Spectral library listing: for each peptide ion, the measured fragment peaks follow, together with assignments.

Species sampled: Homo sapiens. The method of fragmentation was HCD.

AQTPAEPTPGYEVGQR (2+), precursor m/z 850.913
[129.103,71]
[147.113,43]
[169.097,95] <PA internal>
[175.119,145] <y1>
[183.076,27] <b2-17>
[192.077,43]
[199.108,49] <TP internal>
[200.103,202] <b2>
[221.104,75]
[234.144,84]
[249.098,253]
[252.134,66] <TPA-18 internal>
[256.130,24] <TPG internal>
[270.146,75] <TPA internal>
[284.125,26] <b3-17>
[298.140,222] <PAE internal>
[301.115,36]
[301.150,117] <b3>
[360.197,41] <y3>
[380.139,72]
[381.178,38] <b4-17>
[399.186,78] <TPAE internal>
[434.223,69]
[448.184,54]
[453.227,86] <y8^2>
[508.208,65]
[509.181,40]
[522.205,70]
[552.278,75] <y10^2>
[580.275,92] <b6-18>
[588.310,45] <y5>
[598.283,48] <b6>
[700.842,220] <y13^2>
[729.354,47]
[742.358,50] <y14-18^2>
[751.368,79] <y6>
[759.361,59]
[765.377,145]
[770.397,41]
[806.404,52]
[808.388,26] <y7>
[813.444,76]
[816.313,59]
[816.645,40]
[821.410,25]
[832.426,117]
[833.420,155]
[878.440,82]
[895.362,23]
[905.447,304] <y8>
[929.503,73]
[936.437,113]
[937.453,54]
[1099.919,46]
[1103.547,999] <y10>
[1192.558,24]
[1209.578,25]
[1232.596,98] <y11>
[1241.459,43]
[1303.623,51] <y12>
[1400.678,316] <y13>
[1404.515,81]
[1501.742,26]
[1502.722,24]
Reliability: 0.99

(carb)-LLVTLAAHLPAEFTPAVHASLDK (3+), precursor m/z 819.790
[120.081,210] <immonium F>
[129.102,539] <a1>
[130.086,51] <y1-17>
[141.102,71] <PA-28 internal>
[147.113,87] <y1>
[157.097,560] <b1>
[169.097,97] <PA internal>
[199.181,102]
[201.123,50] <VT internal>
[209.104,174] <AH internal>
[223.155,88] <HL-28 internal>
[227.176,121]
[242.186,78] <a2>
[251.150,180] <HL internal>
[262.140,60] <y2>
[268.166,57] <PAV internal>
[270.181,999] <b2>
[280.141,220] <AAH internal>
[296.196,133]
[298.139,91] <PAE internal>
[318.181,52]
[322.187,154] <AHL internal>
[365.229,56]
[369.249,235] <b3>
[377.229,54]
[393.224,195] <LAAH internal>
[405.224,118] <PAVH internal>
[445.207,51] <PAEF internal>
[452.287,235] <b4-18>
[462.256,164] <y4>
[466.278,76]
[469.258,176] <y9^2>
[470.297,142] <b4>
[476.261,161] <PAVHA internal>
[478.312,53]
[494.271,190]
[506.307,105]
[524.244,57]
[533.292,200] <y5>
[563.292,70] <PAVHAS internal>
[565.375,158] <b5-18>
[579.365,75]
[589.344,54]
[593.341,129]
[607.356,324]
[654.418,110] <b6>
[658.364,53]
[670.352,295] <y6>
[706.422,146]
[725.451,49] <b7>
[769.421,145] <y7>
[791.407,161]
[840.458,82] <y8>
[862.517,120] <b8>
[904.485,52]
[937.510,760] <y9>
[975.599,161] <b9>
[1038.558,110] <y10>
[1272.727,94] <b12>
[1336.654,79]
[1464.751,95] <y14-18>
[1465.735,55] <y14-17>
[1482.759,653] <y14>
[1595.836,77] <y15>
Reliability: 0.99

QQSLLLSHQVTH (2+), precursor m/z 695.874
[110.071,402] <immonium H>
[128.082,119]
[129.066,147]
[146.092,183]
[156.077,999] <y1>
[173.128,67] <SL-28 internal>
[201.123,64] <SL internal>
[211.119,120]
[222.086,73]
[225.098,115] <SH internal>
[239.113,396] <b2-18>
[240.097,292] <b2-17>
[257.124,701] <b2>
[266.123,79] <HQ internal>
[309.118,208]
[326.146,143] <b3-18>
[327.129,545] <b3-17>
[338.182,70] <y3-18>
[344.157,97] <b3>
[353.154,147] <SHQ internal>
[356.192,183] <y3>
[394.208,185]
[412.218,271]
[422.202,311]
[439.229,145] <b4-18>
[440.213,442] <b4-17>
[448.229,69]
[452.223,166] <SHQV internal>
[466.240,248] <y4-18>
[467.225,121] <y4-17>
[467.757,66] <y8^2>
[484.250,142] <y4>
[509.280,149] <b9-18^2>
[535.260,103]
[552.314,120] <b5-18>
[553.295,263] <b5-17>
[558.811,94] <b10-18^2>
[565.307,142]
[579.327,75]
[600.329,70]
[621.309,272] <y5>
[623.329,66] <y11-17^2>
[648.347,68]
[665.401,97] <b6-18>
[666.357,123]
[678.361,236]
[686.868,569] <parent-18^2>
[687.366,874] <parent-17^2>
[708.341,611] <y6>
[752.432,79] <b7-18>
[779.440,122]
[821.425,524] <y7>
[878.503,92]
[934.508,380] <y8>
[1017.542,91] <b9-18>
[1018.539,145]
[1047.587,107] <y9>
[1116.614,133] <b10-18>
[1117.607,194] <b10-17>
[1134.623,473] <b10>
[1200.640,95]
[1217.651,86] <b11-18>
[1218.665,121] <b11-18+i>
[1219.651,77]
Reliability: 0.99

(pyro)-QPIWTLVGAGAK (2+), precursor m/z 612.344
[86.097,999] <immonium L/I>
[91.058,31]
[104.053,25]
[120.081,118]
[129.103,98] <y1-18>
[130.065,157]
[130.086,64] <y1-17>
[132.081,25]
[141.102,63]
[143.118,86]
[147.113,135] <y1>
[159.092,691] <immonium W>
[167.056,82]
[171.113,29]
[175.118,26]
[181.097,124] <a2>
[184.073,24]
[187.086,35]
[201.102,27]
[203.102,38]
[207.113,76]
[209.092,145] <b2>
[215.139,26] <TL internal>
[239.095,171]
[240.095,34]
[241.093,81]
[257.125,28] <GAGA internal>
[272.176,83] <IW-28 internal>
[275.172,143] <y3>
[285.009,34]
[288.133,36] <WT internal>
[294.182,76] <a3>
[299.063,113]
[300.062,38]
[300.169,114] <IW internal>
[301.059,105]
[346.208,86] <y4>
[355.070,379]
[357.068,442]
[375.077,26]
[383.207,62]
[403.229,455] <y5>
[417.035,29]
[420.991,29]
[434.236,26]
[443.247,30] <y9-17^2>
[480.260,140] <a4>
[502.298,314] <y6>
[508.256,143] <b4>
[530.329,25]
[591.291,98] <b5-18>
[609.304,67] <b5>
[615.382,367] <y7>
[638.329,32]
[643.407,24]
[704.382,38] <b6-18>
[716.302,23]
[716.429,690] <y8>
[730.446,59]
[824.411,66]
[843.526,28]
[902.510,187] <y9>
[939.439,81]
[1015.590,28] <y10>
Reliability: 0.99